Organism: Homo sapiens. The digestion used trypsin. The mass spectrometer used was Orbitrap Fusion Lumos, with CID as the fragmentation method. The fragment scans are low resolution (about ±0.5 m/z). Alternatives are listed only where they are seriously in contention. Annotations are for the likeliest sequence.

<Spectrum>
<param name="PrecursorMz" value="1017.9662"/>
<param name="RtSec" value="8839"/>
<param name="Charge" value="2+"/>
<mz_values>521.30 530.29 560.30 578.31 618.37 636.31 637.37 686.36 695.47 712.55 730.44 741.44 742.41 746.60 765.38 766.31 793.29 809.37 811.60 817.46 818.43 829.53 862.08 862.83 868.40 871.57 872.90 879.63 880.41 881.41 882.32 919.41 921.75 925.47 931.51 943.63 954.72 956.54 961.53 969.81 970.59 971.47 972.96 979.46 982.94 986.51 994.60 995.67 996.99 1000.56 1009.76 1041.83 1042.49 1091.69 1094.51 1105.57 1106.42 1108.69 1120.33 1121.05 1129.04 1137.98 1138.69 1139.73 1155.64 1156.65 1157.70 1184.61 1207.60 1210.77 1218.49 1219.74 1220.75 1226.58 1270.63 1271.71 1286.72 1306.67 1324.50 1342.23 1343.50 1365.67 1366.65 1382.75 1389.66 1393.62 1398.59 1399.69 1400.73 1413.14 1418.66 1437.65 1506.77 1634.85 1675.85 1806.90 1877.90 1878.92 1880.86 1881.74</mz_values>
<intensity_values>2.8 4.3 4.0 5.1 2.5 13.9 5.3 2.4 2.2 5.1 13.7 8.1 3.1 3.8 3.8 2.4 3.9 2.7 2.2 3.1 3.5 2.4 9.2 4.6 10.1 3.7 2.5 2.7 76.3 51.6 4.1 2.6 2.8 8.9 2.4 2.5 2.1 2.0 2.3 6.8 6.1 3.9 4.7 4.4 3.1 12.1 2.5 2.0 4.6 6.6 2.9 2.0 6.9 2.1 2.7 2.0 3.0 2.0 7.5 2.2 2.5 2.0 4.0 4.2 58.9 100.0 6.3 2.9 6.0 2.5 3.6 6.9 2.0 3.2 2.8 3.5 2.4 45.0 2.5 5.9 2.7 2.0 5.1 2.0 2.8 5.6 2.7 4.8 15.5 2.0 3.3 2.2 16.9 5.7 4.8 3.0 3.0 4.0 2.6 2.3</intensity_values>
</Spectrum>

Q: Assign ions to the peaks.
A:
ion	m/z
y6	817.46
y9 +PQL	1155.64
y10 +D	1270.63
y11 +E	1399.69
b2 +[TMT6plex]-MC[Carbamidomethyl]	521.30
b3 +D	636.31
b4 +E	765.38
b5 +D	880.41
b7 +PQ	1105.57
b8 +L	1218.49
b9 +F	1365.67
y9-NH3	1138.69
y11-NH3	1382.75
b3-H2O	618.37
b5-H2O	862.08
b10-H2O	1418.66
b3 M+1	637.37
b4 M+1	766.31
b5 M+1	881.41

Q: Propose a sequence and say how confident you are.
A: [TMT6plex]-MC[Carbamidomethyl]DEDPQLFAYNFR
Probability correct: 0.99
Alternative assignments: none in contention

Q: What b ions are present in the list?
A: b2, b3, b4, b5, b7, b8 and b9.

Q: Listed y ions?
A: y6, y9, y10 and y11.